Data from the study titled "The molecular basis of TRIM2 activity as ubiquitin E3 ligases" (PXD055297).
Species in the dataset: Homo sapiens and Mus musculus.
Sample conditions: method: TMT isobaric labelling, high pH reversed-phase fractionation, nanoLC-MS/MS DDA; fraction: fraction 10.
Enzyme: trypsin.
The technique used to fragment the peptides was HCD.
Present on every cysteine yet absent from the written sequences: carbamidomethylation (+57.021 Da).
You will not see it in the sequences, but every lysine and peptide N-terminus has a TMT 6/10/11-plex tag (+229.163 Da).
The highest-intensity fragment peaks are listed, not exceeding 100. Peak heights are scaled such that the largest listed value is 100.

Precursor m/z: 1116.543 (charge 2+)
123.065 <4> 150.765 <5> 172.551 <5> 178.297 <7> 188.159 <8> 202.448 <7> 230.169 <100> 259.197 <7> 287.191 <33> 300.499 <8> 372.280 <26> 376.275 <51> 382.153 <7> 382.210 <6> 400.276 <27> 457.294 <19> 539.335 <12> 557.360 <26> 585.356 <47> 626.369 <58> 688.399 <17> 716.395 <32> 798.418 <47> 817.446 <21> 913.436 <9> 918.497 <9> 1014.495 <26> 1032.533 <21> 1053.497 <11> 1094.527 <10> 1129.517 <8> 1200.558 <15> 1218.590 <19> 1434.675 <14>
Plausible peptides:
  GLGQMTTNADTDGDSYK (0.99)
PTMs: only the fixed ones; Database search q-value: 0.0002; Species: Mus musculus; Measured neutral mass: 2231.071 Da; Stretches of unproven order: G13-D14
Assigned peaks: cleaved tag 230.169 | a1 259.197 | b1 287.191 | a2 372.280 | y1 376.275 | b2 400.276 | b3 457.294 | y2 539.335 | a4 557.360 | b4 585.356 | y3 626.369 | a5 688.399 | b5 716.395 | y5 798.418 | b6 817.446 | y6 913.436 | b7 918.497 | y7 1014.495 | b8 1032.533 | y8 1129.517 | y9 1200.558 | b10 1218.590 | b12 1434.675